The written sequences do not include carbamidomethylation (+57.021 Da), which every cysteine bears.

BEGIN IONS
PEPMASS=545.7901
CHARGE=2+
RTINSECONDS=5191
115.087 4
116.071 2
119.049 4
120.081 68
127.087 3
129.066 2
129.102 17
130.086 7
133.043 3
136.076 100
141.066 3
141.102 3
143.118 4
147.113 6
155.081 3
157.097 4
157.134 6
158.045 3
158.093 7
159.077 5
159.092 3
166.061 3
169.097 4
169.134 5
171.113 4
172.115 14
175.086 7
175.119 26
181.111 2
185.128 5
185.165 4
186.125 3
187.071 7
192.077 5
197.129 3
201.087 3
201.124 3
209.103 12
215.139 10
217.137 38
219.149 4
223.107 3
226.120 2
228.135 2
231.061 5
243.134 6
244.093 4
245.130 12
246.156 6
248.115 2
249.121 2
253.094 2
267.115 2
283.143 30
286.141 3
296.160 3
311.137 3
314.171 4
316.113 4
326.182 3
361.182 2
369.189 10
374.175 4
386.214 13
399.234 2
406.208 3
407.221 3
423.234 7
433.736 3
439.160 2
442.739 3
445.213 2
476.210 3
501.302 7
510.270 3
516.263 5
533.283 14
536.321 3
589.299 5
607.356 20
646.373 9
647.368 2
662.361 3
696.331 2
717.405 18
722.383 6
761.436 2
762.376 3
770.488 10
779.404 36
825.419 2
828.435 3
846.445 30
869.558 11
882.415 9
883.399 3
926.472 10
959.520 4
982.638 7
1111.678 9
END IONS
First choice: MLEALFPNR (very high)
Mods: none | Molecular formula: C49H79N13O13S | Theoretical neutral mass: 1089.5641 Da | Error: +1.4 ppm | Cleavages seen: 7 of 8 | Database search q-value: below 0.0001 | Taxon: Cupriavidus metallidurans | Precursor neutral mass: 1089.566 Da | Order taken from the database: P7-N8
Marked peaks: 120.081 is F immonium; 217.137 is a2; 846.445 is y7; 175.119 is y1; 717.405 is y6; 533.283 is y4; 386.214 is y3; 245.130 is b2; 369.189 is y3-NH3; 646.373 is y5; 158.093 is y1-NH3; 516.263 is y4-NH3; 374.175 is b3; 314.171 is internal LEA; 959.520 is y8; 828.435 is y7-H2O; 296.160 is internal LEA-H2O; 445.213 is b4

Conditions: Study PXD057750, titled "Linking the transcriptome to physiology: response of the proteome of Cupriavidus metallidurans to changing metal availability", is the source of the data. Species: Cupriavidus metallidurans CH34. Conditions of this sample: medium: Tris-buffered mineral salt medium with sodium gluconate. Proteins were proteolysed with trypsin. Precursors were fragmented using HCD; instrument: Orbitrap Exploris 480.